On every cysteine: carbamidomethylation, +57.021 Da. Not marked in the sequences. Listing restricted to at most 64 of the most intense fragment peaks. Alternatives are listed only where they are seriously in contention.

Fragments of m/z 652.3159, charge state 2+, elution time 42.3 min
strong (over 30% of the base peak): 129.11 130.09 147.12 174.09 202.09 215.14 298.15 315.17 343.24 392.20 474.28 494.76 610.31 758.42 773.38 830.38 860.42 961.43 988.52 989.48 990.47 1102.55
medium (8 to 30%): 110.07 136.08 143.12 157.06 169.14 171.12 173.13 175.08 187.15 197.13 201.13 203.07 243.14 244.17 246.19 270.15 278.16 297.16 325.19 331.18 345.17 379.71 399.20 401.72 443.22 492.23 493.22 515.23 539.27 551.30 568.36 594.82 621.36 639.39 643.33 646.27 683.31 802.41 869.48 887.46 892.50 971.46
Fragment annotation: 110.07 = imm(H); 246.19 = y(2); 399.20 = b(4)-H2O; 551.30 = y(9)^2; 643.33 = prec-H2O^2; 830.38 = b(7); 887.46 = y(7); 971.46 = y(8)-NH3
Potential peptides: {"DSITEHFMPVK": 0.90}
Theoretical neutral mass: 1302.6278 Da; Mass error: -8.1 ppm; Matched intensity: 10%; Protein's organism: Homo sapiens; Order not shown by the fragments: D1-S2, I3-T4, E5-F7, M8-P9, V10-K11

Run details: The sample was taken from Homo sapiens. The proteins had been digested by trypsin. Frag. method: HCD.